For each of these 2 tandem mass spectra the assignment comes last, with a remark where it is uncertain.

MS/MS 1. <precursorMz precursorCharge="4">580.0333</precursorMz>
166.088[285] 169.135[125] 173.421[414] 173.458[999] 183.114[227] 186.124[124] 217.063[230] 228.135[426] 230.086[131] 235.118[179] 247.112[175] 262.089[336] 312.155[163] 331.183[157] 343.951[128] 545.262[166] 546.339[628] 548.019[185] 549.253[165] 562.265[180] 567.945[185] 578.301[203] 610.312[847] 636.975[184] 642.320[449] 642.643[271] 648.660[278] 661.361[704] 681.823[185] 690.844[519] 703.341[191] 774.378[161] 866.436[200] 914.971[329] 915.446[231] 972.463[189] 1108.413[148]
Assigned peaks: 546.339 = y5, 661.361 = y6, 331.183 = y6++, 642.320 = y13++, 690.844 = y14++, 866.436 = y17++, 914.971 = y18++, 610.312 = y18+++, 548.019 = y21++++, 228.135 = b3, 312.155 = internal PVD
Match: GAVM[Oxidation]NPVDHPHGGGEGKN[Deamidated]SVGRK, 0.85

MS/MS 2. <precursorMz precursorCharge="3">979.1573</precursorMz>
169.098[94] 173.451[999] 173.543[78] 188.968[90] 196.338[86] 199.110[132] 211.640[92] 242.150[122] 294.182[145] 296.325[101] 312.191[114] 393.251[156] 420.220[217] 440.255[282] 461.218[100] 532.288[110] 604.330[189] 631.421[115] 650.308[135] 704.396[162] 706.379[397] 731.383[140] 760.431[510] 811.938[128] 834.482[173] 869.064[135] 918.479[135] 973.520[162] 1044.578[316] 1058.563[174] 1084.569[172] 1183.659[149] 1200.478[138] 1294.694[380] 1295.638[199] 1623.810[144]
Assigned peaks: 420.220 = y4, 604.330 = y6, 760.431 = y8, 1044.578 = y11, 1294.694 = y13, 704.396 = y14++, 731.383 = b7, 242.150 = internal ALG
Match: GSNVIM[Oxidation]IGDGVN[Deamidated]DAPALSYANVGVALGSTR, 0.30; or GSNVIM[Oxidation]IGDGVNDAPALSYANVGVALGSTR with an M+1 precursor, 0.20; or GSN[Deamidated]VIM[Oxidation]IGDGVNDAPALSYANVGVALGSTR, 0.10
The extra dalton could be deamidation or an isotope peak.

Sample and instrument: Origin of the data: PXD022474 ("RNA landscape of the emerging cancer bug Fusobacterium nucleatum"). Sample source (organism): Fusobacterium nucleatum subsp. nucleatum ATCC 23726. Cleavage enzyme: trypsin. Which instrument and fragmentation? Orbitrap Fusion and HCD.